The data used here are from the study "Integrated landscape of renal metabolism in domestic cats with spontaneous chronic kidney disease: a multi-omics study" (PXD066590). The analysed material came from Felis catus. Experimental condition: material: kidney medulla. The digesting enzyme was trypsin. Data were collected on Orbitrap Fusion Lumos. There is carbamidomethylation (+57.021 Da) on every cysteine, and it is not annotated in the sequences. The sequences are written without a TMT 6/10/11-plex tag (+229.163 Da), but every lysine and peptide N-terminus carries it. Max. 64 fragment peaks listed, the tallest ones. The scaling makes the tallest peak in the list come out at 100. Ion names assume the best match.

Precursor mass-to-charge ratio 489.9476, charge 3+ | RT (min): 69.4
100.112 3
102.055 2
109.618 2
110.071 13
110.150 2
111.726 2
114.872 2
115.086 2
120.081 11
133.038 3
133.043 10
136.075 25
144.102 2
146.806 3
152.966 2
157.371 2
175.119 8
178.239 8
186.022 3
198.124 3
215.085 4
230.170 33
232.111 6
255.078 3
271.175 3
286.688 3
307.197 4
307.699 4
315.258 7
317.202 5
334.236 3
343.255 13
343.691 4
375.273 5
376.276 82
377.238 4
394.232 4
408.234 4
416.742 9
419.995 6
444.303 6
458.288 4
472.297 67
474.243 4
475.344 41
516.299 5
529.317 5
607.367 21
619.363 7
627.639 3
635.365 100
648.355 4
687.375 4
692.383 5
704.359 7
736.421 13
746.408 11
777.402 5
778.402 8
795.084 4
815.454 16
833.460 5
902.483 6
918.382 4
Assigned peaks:
376.28	y1 +K
475.34	y2 +V
736.42	y4 +TC
343.26	b1 +L
472.30	b2 +E
635.37	b3 +Y
833.46	b5 +PT
408.23	y5-H2O++
815.45	b5-H2O
315.26	a1
444.30	a2
607.37	a3
102.06	Imm-E
133.04	Imm-C(cam)
136.08	Imm-Y
230.17	whole tag
Best match: LEYPTCVK (prob. 0.99)
Molecular formula: C61[13C]8H112N12[15N]2O18S
Theoretical neutral mass: 1466.8209 Da
Error: +0.1 ppm
Intensity explained: 67%
Organism: Felis catus
Measured neutral mass: 1466.821 Da
Residues whose order the peaks leave open: none